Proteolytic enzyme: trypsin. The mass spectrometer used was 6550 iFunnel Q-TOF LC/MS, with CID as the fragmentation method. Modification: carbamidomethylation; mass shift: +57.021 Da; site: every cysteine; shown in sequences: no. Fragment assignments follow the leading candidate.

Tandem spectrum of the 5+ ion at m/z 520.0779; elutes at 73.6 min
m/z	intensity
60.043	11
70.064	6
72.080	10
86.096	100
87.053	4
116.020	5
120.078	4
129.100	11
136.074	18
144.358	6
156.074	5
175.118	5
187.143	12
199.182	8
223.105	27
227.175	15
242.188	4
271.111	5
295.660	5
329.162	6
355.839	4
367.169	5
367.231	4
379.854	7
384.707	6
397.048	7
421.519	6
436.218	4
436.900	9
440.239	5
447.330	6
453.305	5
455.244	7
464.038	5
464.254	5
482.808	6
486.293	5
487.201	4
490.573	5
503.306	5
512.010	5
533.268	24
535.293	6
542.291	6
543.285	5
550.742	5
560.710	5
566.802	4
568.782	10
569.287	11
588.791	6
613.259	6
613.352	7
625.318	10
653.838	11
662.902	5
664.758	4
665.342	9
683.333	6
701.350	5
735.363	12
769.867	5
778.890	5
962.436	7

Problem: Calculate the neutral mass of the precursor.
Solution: The expression (m/z − 1.00728) × 5 evaluates to 2595.353 Da.

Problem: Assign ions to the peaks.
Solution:
mz,ion
175.118,y1
542.291,y4
440.239,y7^2
533.268,y9^2
568.782,y10^2
625.318,y11^2
653.838,y12^2
735.363,y13^2
490.573,y13^3
778.890,y14^2
227.175,b2
464.254,b8^2
769.867,y14-H2O^2
199.182,a2
60.043,immonium S
72.080,immonium V
86.096,immonium L/I
136.074,immonium Y
569.287,y10^2 isotope

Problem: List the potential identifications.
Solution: ILKDDQTLLSYGLAADHTVHMVR
Certainty: 99%

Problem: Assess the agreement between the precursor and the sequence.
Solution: The error is +2.0 ppm, given a calculated m/z of 520.0769.

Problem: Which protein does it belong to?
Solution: Ubiquilin-1 (L484_006581, W9S8S6, Morus notabilis), residues 68 to 90.